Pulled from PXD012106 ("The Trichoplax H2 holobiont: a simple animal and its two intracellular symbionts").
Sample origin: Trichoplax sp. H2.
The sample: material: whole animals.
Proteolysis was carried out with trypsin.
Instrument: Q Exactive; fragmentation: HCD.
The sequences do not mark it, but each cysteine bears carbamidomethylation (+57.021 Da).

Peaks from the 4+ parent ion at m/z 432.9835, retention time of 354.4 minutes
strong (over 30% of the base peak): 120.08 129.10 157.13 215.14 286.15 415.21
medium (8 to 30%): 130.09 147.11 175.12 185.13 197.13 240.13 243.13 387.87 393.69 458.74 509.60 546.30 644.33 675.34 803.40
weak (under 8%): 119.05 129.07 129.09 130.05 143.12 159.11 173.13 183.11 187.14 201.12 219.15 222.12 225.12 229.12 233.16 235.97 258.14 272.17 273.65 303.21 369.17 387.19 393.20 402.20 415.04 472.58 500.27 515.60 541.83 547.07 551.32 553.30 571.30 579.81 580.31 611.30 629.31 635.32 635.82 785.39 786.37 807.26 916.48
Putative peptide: AIEKELEIQENERK
Assignment confidence: firm
Other possibilities: none close
Formula: C73H125N21O27; Calculated monoisotopic mass: 1727.9054 Da; Error: -0.3 ppm; Explained intensity: 53%; Bond coverage: 11 of 13; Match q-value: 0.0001; Protein match: Uncharacterized protein (TRIADDRAFT_25019, B3RXU7); Residues: 571-584
Matched peaks: a(2)+ 157.13 | y(1)-H2O+ 129.10 | y(5)+ 675.34 | y(1)+ 147.11 | y(6)+ 803.40 | y(6)-NH3++ 393.69 | b(2)+ 185.13 | y(1)-NH3+ 130.09 | y(10)++ 644.33 | y(7)++ 458.74 | y(4)+ 546.30 | y(6)++ 402.20 | y(2)+ 303.21 | int EKE-H2O 369.17 | y(6)-NH3+ 786.37 | y(4)++ 273.65 | y(12)+++ 515.60 | y(11)+++ 472.58 | y(13)+++ 553.30 | b(5)+ 571.30 | int IEKE 500.27 | y(6)-H2O++ 393.20 | y(10)-NH3++ 635.82 | y(9)++ M+1 580.31 | y(9)++ 579.81 | y(7)+ 916.48 | int EKE 387.19 | y(10)-H2O++ 635.32 | y(6)-H2O+ 785.39